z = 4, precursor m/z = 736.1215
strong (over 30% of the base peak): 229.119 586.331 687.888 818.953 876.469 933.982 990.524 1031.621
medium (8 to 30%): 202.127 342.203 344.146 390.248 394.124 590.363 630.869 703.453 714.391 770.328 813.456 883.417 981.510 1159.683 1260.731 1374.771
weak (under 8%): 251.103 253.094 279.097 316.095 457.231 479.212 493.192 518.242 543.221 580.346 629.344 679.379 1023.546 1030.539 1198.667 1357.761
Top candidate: DHPVFCALVNGEGEVTDFLRLPHFTK
Certainty: uncertain
Observed mass: 2940.457 Da
Ions assigned: 687.89 (y11++); 770.33 (b7+); 883.42 (b8+); 1374.77 (y11+); 253.09 (b2+); 679.38 (y11-NH3++); 629.34 (y5+)

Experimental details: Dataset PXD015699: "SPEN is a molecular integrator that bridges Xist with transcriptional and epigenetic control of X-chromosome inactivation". The sample material stems from Mus musculus. Conditions of this sample: material: nuclear extract; extract: GFP-trap immunoprecipitate. Proteolysis was carried out with trypsin. The fragmentation method was HCD, and the measurements were made on Q Exactive HF-X.